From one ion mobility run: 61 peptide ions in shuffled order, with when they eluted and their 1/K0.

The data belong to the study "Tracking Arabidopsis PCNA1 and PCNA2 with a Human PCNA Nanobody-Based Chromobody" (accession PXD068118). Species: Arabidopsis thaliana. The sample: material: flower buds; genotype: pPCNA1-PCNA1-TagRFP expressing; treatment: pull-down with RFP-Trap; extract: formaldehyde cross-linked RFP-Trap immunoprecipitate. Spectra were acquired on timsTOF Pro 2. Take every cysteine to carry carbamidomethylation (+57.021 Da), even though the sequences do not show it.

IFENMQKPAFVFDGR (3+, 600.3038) RT 55.4 min; 1/K0 = 0.818
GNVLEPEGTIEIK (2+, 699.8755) RT 44.2 min; 1/K0 = 0.953
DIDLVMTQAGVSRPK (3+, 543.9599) RT 42.2 min; 1/K0 = 0.844
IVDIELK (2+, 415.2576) RT 36.5 min; 1/K0 = 0.791
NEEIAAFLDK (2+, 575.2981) RT 48.1 min; 1/K0 = 0.870
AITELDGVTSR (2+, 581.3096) RT 28.3 min; 1/K0 = 0.870
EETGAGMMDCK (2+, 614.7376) RT 14.9 min; 1/K0 = 0.888
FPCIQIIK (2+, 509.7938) RT 56.3 min; 1/K0 = 0.810
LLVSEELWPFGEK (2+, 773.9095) RT 74.0 min; 1/K0 = 1.026
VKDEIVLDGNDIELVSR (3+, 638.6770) RT 53.6 min; 1/K0 = 0.847
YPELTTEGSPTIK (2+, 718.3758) RT 33.8 min; 1/K0 = 0.995
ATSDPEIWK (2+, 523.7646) RT 26.2 min; 1/K0 = 0.831
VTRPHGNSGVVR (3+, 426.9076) RT 11.2 min; 1/K0 = 0.789
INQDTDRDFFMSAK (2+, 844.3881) RT 33.7 min; 1/K0 = 1.097
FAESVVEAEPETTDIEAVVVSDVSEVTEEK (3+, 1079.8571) RT 77.2 min; 1/K0 = 1.208
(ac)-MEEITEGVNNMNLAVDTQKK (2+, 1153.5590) RT 66.6 min; 1/K0 = 1.219
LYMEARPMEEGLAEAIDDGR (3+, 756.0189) RT 58.8 min; 1/K0 = 0.891
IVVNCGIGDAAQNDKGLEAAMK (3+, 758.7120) RT 40.6 min; 1/K0 = 0.901
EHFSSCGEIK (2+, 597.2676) RT 13.9 min; 1/K0 = 0.877
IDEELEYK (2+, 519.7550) RT 20.6 min; 1/K0 = 0.826
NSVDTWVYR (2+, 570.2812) RT 32.5 min; 1/K0 = 0.859
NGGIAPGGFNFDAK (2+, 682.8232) RT 49.1 min; 1/K0 = 0.948
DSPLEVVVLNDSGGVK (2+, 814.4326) RT 61.6 min; 1/K0 = 1.019
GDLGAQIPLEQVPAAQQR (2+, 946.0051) RT 48.6 min; 1/K0 = 1.110
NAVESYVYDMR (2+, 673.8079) RT 39.4 min; 1/K0 = 0.953
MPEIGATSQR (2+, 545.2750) RT 19.6 min; 1/K0 = 0.842
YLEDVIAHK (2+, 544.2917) RT 26.0 min; 1/K0 = 0.861
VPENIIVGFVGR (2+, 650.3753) RT 63.5 min; 1/K0 = 0.923
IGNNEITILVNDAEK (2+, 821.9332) RT 58.2 min; 1/K0 = 1.078
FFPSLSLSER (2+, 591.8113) RT 58.7 min; 1/K0 = 0.898
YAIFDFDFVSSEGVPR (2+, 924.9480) RT 75.6 min; 1/K0 = 1.093
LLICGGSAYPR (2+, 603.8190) RT 33.8 min; 1/K0 = 0.942
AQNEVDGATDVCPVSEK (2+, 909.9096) RT 20.1 min; 1/K0 = 1.089
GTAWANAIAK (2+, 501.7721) RT 29.1 min; 1/K0 = 0.820
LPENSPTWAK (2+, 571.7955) RT 23.3 min; 1/K0 = 0.876
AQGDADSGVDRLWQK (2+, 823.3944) RT 30.3 min; 1/K0 = 1.074
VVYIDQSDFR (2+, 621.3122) RT 36.1 min; 1/K0 = 0.923
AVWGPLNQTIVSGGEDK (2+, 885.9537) RT 55.4 min; 1/K0 = 1.065
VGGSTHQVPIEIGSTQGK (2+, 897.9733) RT 25.8 min; 1/K0 = 1.114
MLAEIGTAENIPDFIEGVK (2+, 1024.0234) RT 72.9 min; 1/K0 = 1.169
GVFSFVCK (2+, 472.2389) RT 47.3 min; 1/K0 = 0.797
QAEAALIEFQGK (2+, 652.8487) RT 40.4 min; 1/K0 = 0.920
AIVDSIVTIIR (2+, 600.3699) RT 69.5 min; 1/K0 = 0.897
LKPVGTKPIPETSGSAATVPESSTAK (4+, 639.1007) RT 22.4 min; 1/K0 = 0.837
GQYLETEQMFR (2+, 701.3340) RT 41.4 min; 1/K0 = 0.971
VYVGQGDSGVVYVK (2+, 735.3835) RT 31.5 min; 1/K0 = 0.998
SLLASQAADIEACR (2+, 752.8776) RT 38.1 min; 1/K0 = 1.007
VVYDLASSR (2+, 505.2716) RT 22.6 min; 1/K0 = 0.842
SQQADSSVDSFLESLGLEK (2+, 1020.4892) RT 76.1 min; 1/K0 = 1.163
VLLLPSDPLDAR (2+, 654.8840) RT 65.2 min; 1/K0 = 0.965
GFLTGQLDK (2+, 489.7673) RT 35.6 min; 1/K0 = 0.825
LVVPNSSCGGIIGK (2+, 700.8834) RT 37.2 min; 1/K0 = 0.965
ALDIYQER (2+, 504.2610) RT 24.8 min; 1/K0 = 0.839
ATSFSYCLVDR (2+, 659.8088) RT 39.7 min; 1/K0 = 0.916
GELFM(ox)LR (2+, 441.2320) RT 42.7 min; 1/K0 = 0.794
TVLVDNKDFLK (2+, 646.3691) RT 37.2 min; 1/K0 = 0.990
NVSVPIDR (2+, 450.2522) RT 22.5 min; 1/K0 = 0.772
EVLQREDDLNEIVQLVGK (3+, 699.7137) RT 66.4 min; 1/K0 = 0.877
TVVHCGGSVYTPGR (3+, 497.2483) RT 15.1 min; 1/K0 = 0.790
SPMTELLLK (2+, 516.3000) RT 54.7 min; 1/K0 = 0.836
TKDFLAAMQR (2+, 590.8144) RT 32.6 min; 1/K0 = 0.891